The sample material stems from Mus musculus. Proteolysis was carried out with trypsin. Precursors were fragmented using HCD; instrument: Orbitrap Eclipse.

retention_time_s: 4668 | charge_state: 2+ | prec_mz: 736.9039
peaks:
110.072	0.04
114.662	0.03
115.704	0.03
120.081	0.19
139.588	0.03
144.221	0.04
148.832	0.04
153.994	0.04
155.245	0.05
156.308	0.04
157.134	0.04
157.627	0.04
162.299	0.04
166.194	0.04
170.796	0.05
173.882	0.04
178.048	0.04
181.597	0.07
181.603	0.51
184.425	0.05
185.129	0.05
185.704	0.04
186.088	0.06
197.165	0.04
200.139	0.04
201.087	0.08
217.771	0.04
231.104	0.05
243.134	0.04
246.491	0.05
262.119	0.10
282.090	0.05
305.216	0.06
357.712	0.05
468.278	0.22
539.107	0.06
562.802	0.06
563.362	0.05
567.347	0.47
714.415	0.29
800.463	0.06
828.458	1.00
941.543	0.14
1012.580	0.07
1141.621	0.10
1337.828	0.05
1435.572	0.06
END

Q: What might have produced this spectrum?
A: [+304.2071]-YVFNLAELAE
Match confidence: secure, 99%
Next best: none

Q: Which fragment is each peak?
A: 120.081 (imm F); 157.134 (LA-CO internal); 185.129 (LA internal); 201.087 (y2-H2O); 243.134 (EL internal); 262.119 (FN internal); 305.216 (tag ion); 468.278 (b1); 567.347 (b2); 714.415 (b3); 800.463 (a4); 828.458 (b4); 941.543 (b5); 1012.580 (b6); 1141.621 (b7)

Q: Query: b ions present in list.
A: b1, b2, b3, b4, b5, b6 and b7.

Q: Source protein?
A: BCL2/adenovirus E1B 19 kDa protein-interacting protein 2 (Bnip2, O54940), residues 274 to 283.